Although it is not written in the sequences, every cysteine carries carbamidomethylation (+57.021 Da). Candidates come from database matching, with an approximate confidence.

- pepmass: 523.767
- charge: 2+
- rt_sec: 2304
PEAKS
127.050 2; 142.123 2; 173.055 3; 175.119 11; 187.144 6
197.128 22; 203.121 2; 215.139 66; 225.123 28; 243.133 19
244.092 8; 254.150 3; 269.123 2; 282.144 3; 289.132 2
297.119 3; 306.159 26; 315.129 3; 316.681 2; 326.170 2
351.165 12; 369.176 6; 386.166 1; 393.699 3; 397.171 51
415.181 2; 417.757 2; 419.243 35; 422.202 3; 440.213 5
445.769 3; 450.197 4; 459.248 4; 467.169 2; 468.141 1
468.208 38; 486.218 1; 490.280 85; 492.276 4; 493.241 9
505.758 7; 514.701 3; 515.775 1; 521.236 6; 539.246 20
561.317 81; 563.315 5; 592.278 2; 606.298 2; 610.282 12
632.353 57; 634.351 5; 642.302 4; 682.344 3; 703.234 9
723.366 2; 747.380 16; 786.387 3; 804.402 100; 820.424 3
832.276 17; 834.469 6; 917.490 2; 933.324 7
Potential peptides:
1) ELGDAAAIMR (prob. 99%)
Modifications: none
Elemental formula: C43H75N13O15S
Explained intensity: 79%
Species: Homo sapiens
Residues the ladder does not order: none
Matched peaks:
internal-GD 173.06
y1 175.12
a2 215.14
b2-H2O 225.12
b2 243.13
internal-GDA 244.09
b3-H2O 282.14
y2-NH3 289.13
y2 306.16
internal-GDAA 315.13
y6^2 316.68
y8-H2O^2 393.70
b4-H2O 397.17
b4 415.18
y3 419.24
y9^2 459.25
b5-H2O 468.21
b5 486.22
y4 490.28
b6-H2O 539.25
y5 561.32
b7-H2O 610.28
y6 632.35
b8-H2O 723.37
y7 747.38
y8-H2O 786.39
y8 804.40
y9 917.49

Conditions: This sample is of Homo sapiens origin. Fragmentation technique: HCD.